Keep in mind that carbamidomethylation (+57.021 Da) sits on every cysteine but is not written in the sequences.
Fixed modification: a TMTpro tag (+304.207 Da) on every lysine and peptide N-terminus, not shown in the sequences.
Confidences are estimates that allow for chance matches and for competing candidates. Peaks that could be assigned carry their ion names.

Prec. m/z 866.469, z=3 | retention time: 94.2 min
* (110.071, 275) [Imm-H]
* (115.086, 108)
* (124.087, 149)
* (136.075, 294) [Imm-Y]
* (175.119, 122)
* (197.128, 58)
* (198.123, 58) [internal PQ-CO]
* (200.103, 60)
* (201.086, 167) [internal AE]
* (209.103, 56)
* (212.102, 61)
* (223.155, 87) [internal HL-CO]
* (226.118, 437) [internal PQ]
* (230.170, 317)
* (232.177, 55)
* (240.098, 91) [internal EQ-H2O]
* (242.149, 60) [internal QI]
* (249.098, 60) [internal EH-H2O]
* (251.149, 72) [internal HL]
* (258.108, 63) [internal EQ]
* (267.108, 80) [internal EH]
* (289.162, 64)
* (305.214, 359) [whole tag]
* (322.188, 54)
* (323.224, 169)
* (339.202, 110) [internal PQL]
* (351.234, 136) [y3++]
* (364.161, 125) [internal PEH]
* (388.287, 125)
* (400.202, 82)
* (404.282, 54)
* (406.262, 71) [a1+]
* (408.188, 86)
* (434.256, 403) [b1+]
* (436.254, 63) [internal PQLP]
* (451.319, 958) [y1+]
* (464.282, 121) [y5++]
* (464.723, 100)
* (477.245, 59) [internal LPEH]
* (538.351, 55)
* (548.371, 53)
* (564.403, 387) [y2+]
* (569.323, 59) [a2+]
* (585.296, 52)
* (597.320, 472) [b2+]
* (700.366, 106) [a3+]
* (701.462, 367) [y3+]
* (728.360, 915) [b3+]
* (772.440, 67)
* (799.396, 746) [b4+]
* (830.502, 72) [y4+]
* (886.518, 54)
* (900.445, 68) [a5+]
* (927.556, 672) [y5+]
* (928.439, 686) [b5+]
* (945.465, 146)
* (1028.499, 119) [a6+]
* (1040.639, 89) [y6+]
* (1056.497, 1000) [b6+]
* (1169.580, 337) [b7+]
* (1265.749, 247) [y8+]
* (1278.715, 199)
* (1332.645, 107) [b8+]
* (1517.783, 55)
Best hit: EYMAEQIYPQLPEHLK (near certain)
Calculated mass: 2596.3856 Da | Matched intensity: 82% | Cleavages seen: 14 of 15 | Species: Mus musculus | Precursor neutral mass: 2596.385 Da | Order not fixed by the main ion series: P9-Q10

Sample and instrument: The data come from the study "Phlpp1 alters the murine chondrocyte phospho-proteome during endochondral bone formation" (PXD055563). The sample is from Mus musculus. Sample conditions: material: chondrocytes; extract: total protein (unenriched); fraction: 02. Protease: trypsin. The mass spectrometer was Orbitrap Fusion Lumos.